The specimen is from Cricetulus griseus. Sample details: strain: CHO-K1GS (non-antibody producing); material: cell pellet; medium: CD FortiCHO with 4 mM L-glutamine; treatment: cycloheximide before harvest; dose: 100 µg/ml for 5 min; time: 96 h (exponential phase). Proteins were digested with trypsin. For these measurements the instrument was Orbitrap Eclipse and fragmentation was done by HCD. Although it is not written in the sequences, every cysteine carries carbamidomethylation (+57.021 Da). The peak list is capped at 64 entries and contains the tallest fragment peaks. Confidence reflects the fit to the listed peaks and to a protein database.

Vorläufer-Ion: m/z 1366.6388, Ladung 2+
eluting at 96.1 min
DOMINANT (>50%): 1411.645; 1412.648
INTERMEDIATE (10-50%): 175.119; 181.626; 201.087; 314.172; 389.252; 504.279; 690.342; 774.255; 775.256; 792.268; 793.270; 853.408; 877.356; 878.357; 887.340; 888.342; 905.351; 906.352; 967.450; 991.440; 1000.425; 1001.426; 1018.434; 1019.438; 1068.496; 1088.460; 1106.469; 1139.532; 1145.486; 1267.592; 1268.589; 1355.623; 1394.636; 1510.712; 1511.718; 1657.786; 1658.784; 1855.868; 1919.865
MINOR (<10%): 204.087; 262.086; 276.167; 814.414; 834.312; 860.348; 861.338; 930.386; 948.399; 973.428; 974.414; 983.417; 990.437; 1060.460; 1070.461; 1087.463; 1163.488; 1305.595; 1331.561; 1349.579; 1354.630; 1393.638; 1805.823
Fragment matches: 175.119 = y1, 201.087 = b2, 276.167 = y2, 314.172 = b3, 389.252 = y3, 504.279 = y4, 690.342 = y6, 814.414 = b7, 853.408 = y7, 967.450 = y8, 1068.496 = y9, 1139.532 = y10, 1267.592 = y11, 1268.589 = y11 isotope, 1354.630 = y12, 1355.623 = y12 isotope, 1393.638 = y13-H2O, 1411.645 = y13, 1412.648 = y13 isotope, 1510.712 = y14, 1511.718 = y14 isotope, 1657.786 = y15, 1658.784 = y15 isotope
Leading candidate: AEILSNWNM[Oxidation]FVGSQATNYGEDLTR
Confidence: secure, 99%
Formula: C118H178N32O41S; Error: +3.0 ppm; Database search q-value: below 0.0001; Observed mass: 2731.263 Da